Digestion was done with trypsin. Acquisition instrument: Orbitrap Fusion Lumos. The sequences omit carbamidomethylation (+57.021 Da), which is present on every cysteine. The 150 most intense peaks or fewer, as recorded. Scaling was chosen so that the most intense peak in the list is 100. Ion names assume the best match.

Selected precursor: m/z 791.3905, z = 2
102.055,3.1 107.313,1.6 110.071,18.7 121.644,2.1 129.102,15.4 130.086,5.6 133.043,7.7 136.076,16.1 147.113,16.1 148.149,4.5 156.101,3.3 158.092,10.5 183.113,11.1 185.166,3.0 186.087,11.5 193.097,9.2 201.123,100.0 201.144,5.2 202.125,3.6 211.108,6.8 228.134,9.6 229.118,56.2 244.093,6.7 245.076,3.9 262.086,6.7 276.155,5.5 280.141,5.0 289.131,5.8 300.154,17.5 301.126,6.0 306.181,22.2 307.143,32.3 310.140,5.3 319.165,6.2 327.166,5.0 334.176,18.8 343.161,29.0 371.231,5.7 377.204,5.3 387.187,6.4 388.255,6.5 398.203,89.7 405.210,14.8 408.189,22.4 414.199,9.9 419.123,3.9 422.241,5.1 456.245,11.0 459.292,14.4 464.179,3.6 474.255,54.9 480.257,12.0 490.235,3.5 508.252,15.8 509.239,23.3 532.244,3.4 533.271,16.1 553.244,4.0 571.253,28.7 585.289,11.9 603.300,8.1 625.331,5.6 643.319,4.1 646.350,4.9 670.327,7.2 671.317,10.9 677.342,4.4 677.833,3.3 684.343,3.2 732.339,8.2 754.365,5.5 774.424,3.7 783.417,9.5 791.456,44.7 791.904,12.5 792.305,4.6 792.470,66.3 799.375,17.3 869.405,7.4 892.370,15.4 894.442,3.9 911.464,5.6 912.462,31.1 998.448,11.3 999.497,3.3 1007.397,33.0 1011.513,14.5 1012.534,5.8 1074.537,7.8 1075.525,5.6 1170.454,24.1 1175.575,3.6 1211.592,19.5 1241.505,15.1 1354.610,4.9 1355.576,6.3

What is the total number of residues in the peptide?
It has 13 residues.

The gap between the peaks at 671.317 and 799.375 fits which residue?
Peak-to-peak difference 128.058; matches glutamine (Q), residue mass 128.059.

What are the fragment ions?
y1: 147.113
y2: 307.143
y3: 408.189
y4: 571.253
y5: 670.327
y6: 783.417
y7: 911.464
y7++: 456.245
y8: 1074.537
y9: 1211.592
y11++: 677.342
b2: 229.118
b3: 300.154
b5: 508.252
b6: 671.317
b7: 799.375
b8: 912.462
b9: 1011.513
y1-H2O: 129.102
y1-NH3: 130.086
y2-H2O: 289.131
y4-H2O: 553.244
b2-H2O: 211.108
b5-H2O: 490.235
b8-H2O: 894.442
a2: 201.123
a5: 480.257
a6: 643.319
int(TC): 262.086
int(AAH): 280.141
immonium E: 102.055
immonium H: 110.071
immonium C(cam): 133.043
immonium Y: 136.076
a2 isotope: 202.125

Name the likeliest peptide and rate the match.
VEAAHYQLVYTCK 99%

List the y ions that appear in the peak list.
y1, y2, y3, y4, y5, y6, y7, y8, y9 and y11.

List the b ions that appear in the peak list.
b2, b3, b5, b6, b7, b8 and b9.